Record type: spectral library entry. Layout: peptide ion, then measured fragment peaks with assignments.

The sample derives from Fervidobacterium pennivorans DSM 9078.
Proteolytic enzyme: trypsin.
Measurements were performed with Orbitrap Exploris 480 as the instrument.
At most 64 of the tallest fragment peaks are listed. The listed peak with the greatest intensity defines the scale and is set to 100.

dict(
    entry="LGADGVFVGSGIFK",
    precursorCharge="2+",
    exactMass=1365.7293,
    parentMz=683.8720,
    ms2={
    1014.572: 100,
    854.476: (86, "y8"),
    527.330: 73,
    818.451: 71,
    169.133: 64,
    171.113: (60, "b2"),
    120.081: (55, "immonium F"),
    608.340: (51, "y6"),
    197.128: 43,
    136.076: 40,
    219.149: 39,
    129.102: (33, "y1-H2O"),
    707.409: (30, "y7"),
    247.144: 26,
    175.119: 25,
    1010.564: (25, "y10"),
    294.181: (23, "y2"),
    655.388: 21,
    1125.596: (20, "y11"),
    226.566: 20,
    917.533: 20,
    199.180: 17,
    357.177: (16, "b4"),
    1253.652: (16, "y13"),
    244.092: (14, "int. GAD"),
    147.113: (13, "y1"),
    242.148: (13, "b3"),
    226.534: 12,
    485.271: 12,
    143.118: (12, "a2"),
    355.161: 12,
    735.305: 12,
    953.542: (12, "y9"),
    315.165: (11, "int. GSGI"),
    227.175: 10,
    468.238: 10,
    936.008: 10,
    507.789: 10,
    372.187: 10,
    400.183: 10,
    226.119: 10,
    464.287: (9, "y4"),
    1254.638: 9,
    183.112: 9,
    297.157: 9,
    702.396: 9,
    1177.598: 8,
    129.066: 8,
    411.222: 8,
    272.124: (8, "int. DGV"),
    1048.567: 8,
    360.192: 8,
    510.307: 8,
    181.097: 8,
    551.318: (7, "y5"),
    415.237: 7,
    1200.676: 7,
    488.248: 7,
    533.306: (7, "y5-H2O"),
    213.087: 7,
    301.114: (7, "int. GADG"),
    225.159: 6,
    133.043: 6,
    130.086: (6, "y1-NH3")
}
)
How sure: 0.99

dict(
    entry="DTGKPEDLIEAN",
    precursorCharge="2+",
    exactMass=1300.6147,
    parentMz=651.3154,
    ms2={
    133.061: (100, "y1"),
    856.404: (55, "b8"),
    129.102: 43,
    392.182: 40,
    204.098: (37, "y2"),
    229.118: (26, "int. DL"),
    187.071: (25, "y2-NH3"),
    423.260: 21,
    136.076: 19,
    969.482: (18, "b9"),
    260.197: 17,
    147.113: 17,
    743.320: (16, "b7"),
    186.124: (15, "int. GK"),
    455.214: (15, "int. PEDL"),
    159.092: 12,
    900.399: 11,
    342.128: (11, "int. PED"),
    226.569: 10,
    226.537: 10,
    1098.542: (9, "b10"),
    189.088: (9, "a2"),
    568.296: (9, "int. PEDLI"),
    838.401: (8, "b8-H2O"),
    120.080: 8,
    243.135: (7, "int. IE"),
    217.083: (7, "b2"),
    201.087: (7, "int. EA"),
    315.131: (7, "y3-H2O"),
    242.186: 7,
    697.346: 6,
    700.327: 6,
    866.465: 6,
    882.459: 6,
    173.092: (6, "int. EA-CO"),
    771.373: 6,
    275.208: 5,
    333.142: (5, "y3"),
    1099.530: 5,
    298.105: 5,
    941.503: 5,
    201.124: (5, "int. DL-CO"),
    505.267: 4,
    540.303: 4,
    249.161: 4,
    130.086: 4,
    263.103: 4,
    402.200: (4, "b4"),
    1052.542: 4,
    951.471: (4, "b9-H2O"),
    144.066: 4,
    477.268: 4,
    640.334: 4,
    359.030: 4,
    183.077: (4, "int. EA-H2O"),
    219.150: 4,
    155.082: 4,
    552.305: 4,
    515.282: 4,
    872.422: 3,
    571.280: 3,
    429.208: 3,
    628.287: (3, "b6"),
    130.065: 3
}
)
How sure: 0.99

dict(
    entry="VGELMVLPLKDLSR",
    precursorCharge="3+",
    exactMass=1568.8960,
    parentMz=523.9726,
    ms2={
    828.492: (100, "y7"),
    941.576: (36, "y8"),
    414.750: (32, "y7++"),
    157.097: (29, "b2"),
    159.091: 28,
    300.155: (26, "int. GEL"),
    129.102: (24, "a2"),
    1040.645: (21, "y9"),
    136.075: 20,
    226.545: 20,
    471.292: (18, "y8++"),
    130.065: 17,
    120.081: 15,
    286.140: (14, "b3"),
    231.116: (14, "int. MV"),
    735.920: (14, "y13++"),
    245.131: (13, "int. LM"),
    375.234: (12, "y3"),
    203.121: (12, "int. MV-CO"),
    187.069: (11, "int. GE"),
    344.200: (11, "int. LMV"),
    586.345: (11, "y10++"),
    642.888: (9, "y11++"),
    1171.683: (9, "y10"),
    618.355: (9, "y5"),
    431.195: (9, "int. GELM"),
    731.439: (8, "y6"),
    215.138: (8, "int. EL-CO"),
    490.263: (7, "y4"),
    243.134: (7, "int. EL"),
    217.136: (7, "int. LM-CO"),
    211.143: (7, "int. LP"),
    175.119: (7, "y1"),
    818.494: 6,
    530.261: (6, "b5"),
    183.149: (6, "int. LP-CO"),
    789.408: 6,
    185.164: (5, "int. VL-CO"),
    461.240: 5,
    409.746: 5,
    771.397: 4,
    374.169: 4,
    399.222: (4, "b4"),
    454.266: (4, "int. PLKD"),
    355.196: 4,
    169.133: 4,
    226.575: 4,
    213.160: (3, "int. VL"),
    272.166: 3,
    502.270: (3, "a5"),
    356.164: 3,
    811.469: (3, "y7-NH3"),
    520.823: (3, "y9++"),
    473.240: (3, "int. ELMV"),
    197.128: 3,
    228.134: 3,
    702.362: 3,
    598.313: 3,
    772.412: 3,
    465.267: 3,
    230.130: 3,
    445.247: 3,
    141.066: 2,
    240.134: 2
}
)
How sure: 0.99